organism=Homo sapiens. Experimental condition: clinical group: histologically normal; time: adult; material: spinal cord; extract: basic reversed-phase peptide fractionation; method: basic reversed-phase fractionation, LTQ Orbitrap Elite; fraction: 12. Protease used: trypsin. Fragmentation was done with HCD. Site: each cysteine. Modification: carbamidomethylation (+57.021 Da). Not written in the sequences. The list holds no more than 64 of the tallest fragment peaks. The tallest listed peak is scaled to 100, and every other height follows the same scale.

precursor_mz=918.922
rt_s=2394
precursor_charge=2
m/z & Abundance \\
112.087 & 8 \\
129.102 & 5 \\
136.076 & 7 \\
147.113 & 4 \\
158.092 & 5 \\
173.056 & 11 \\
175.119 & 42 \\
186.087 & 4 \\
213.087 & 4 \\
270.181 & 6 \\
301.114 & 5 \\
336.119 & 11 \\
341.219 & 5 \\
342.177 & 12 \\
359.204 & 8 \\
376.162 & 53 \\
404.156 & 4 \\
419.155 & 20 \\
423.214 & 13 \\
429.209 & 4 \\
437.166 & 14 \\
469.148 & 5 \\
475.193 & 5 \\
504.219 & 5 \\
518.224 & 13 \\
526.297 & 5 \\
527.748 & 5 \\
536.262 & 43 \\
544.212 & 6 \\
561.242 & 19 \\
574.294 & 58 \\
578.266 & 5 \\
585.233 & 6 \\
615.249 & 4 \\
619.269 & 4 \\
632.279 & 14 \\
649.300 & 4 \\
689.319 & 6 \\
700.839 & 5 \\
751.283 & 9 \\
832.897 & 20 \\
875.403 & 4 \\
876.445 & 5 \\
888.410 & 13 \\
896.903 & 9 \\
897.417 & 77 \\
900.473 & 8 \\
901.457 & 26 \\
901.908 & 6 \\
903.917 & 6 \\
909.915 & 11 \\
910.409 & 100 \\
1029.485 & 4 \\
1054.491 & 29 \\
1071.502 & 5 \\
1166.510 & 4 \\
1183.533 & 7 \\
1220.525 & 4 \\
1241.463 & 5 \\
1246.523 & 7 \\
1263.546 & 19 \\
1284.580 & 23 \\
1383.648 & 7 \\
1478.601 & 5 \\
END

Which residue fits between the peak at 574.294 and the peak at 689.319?
Peak-to-peak difference 115.025; matches aspartate (D), residue mass 115.027.

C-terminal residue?
R, that is, arginine.

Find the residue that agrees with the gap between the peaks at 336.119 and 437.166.
gap=101.047; residue=threonine (T); residue mass=101.048

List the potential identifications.
1) [Carbamyl]-EYTVTEPERDGASPSR (0.99)

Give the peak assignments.
imm. R-NH3 = 112.087, imm. Y = 136.076, y1-NH3 = 158.092, b1 = 173.056, y1 = 175.119, b2 = 336.119, y3-NH3 = 342.177, y3 = 359.204, b3-H2O = 419.155, y8^2 = 423.214, y4-NH3 = 429.209, b3 = 437.166, b4-H2O = 518.224, y10-NH3^2 = 527.748, y10^2 = 536.262, y6 = 574.294, b5-H2O = 619.269, b10^2 = 632.279, y7 = 689.319, y13^2 = 700.839, y15^2 = 832.897, parent-H2O^2 = 909.915, parent-NH3^2 = 910.409, y10-NH3 = 1054.491, y11-NH3 = 1183.533, b10-NH3 = 1246.523, b10 = 1263.546, y12-NH3 = 1284.580, y13-NH3 = 1383.648

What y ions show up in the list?
y1, y3, y6, y7, y8, y10, y13 and y15.

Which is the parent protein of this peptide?
Nidogen-1 (NID1, P14543), residues 588 to 603.

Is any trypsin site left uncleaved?
Cleavage was missed after R9, for a total of 1.